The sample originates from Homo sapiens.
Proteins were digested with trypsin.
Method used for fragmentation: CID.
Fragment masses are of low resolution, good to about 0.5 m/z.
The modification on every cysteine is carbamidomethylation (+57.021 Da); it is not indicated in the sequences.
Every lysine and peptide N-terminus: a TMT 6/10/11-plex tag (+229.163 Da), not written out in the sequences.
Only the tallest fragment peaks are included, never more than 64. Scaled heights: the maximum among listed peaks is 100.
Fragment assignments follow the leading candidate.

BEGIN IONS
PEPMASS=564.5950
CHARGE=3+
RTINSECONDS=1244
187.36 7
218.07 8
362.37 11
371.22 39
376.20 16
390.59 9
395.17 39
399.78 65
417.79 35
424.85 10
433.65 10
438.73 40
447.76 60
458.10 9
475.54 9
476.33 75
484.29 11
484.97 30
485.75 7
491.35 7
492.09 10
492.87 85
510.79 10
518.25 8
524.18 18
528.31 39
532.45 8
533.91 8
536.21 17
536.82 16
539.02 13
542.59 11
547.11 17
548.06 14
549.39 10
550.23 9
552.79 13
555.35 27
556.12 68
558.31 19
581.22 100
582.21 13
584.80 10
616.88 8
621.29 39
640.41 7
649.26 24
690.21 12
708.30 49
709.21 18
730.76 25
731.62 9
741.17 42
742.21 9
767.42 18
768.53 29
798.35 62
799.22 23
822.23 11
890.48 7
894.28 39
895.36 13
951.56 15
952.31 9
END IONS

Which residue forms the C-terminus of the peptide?
R = arginine.

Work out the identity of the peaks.
y3 at 395.17, y4 at 524.18, y5 at 581.22, y6 at 741.17, y6^2+ at 371.22, y7 at 798.35, y7^2+ at 399.78, y8^2+ at 492.87, y9^2+ at 536.21, b3 at 621.29, b4 at 708.30, b5 at 894.28, b6 at 951.56, b6^2+ at 476.33, b7^2+ at 556.12, b8^2+ at 584.80, b9^2+ at 649.26, b10^2+ at 730.76, b9-H2O^2+ at 640.41, y5 isotope at 582.21, b4 isotope at 709.21, y6 isotope at 742.21, y7 isotope at 799.22, b5 isotope at 895.36

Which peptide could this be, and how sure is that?
EVYSWGCGEYGR
Est. probability: 99%

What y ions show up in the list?
y3, y4, y5, y6, y7, y8 and y9.

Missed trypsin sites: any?
Missed sites: 0.

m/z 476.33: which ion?
The peak at m/z 476.33 belongs to b6^2+, i.e. the first 6 residues (EVYSWG), charge 2+.